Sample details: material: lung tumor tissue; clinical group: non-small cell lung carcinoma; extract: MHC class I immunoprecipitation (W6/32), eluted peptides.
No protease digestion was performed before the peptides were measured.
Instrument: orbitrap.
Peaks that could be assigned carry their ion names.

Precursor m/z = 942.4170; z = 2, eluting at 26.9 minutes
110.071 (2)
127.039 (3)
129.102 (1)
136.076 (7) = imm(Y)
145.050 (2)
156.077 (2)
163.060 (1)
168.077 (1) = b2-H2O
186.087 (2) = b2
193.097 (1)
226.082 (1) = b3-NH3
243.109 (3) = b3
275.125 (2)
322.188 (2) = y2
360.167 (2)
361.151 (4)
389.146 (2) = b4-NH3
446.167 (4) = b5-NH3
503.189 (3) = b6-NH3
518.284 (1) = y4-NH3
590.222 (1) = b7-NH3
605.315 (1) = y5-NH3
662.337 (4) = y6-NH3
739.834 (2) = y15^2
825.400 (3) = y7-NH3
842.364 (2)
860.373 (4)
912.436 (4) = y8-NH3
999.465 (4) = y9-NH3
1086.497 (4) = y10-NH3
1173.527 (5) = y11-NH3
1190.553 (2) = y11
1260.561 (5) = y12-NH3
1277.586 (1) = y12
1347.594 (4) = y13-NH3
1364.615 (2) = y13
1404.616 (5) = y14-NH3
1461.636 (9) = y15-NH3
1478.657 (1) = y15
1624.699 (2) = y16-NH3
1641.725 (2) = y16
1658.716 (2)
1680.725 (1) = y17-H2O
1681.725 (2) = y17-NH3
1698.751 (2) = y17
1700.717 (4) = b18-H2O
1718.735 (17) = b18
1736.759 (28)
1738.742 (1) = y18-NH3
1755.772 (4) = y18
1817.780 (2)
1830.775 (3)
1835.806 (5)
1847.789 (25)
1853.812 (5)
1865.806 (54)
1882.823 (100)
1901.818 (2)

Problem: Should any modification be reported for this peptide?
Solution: No, nothing to report.

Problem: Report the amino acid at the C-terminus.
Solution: Phenylalanine, F.

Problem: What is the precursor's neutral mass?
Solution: That works out to 1882.819 Da: (m/z − 1.00728) × 2.

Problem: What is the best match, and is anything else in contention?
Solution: QGGYGGSSSSSSYGSGRRF
Probability correct: 99%
Next best: none close

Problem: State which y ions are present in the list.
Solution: y2, y11, y12, y13, y15, y16, y17 and y18.

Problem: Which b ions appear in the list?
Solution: b2, b3 and b18.

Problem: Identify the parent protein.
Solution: Heterogeneous nuclear ribonucleoprotein A1 (HNRNPA1, P09651), residues 354 to 372 (not unique: other genes encoding it, 1).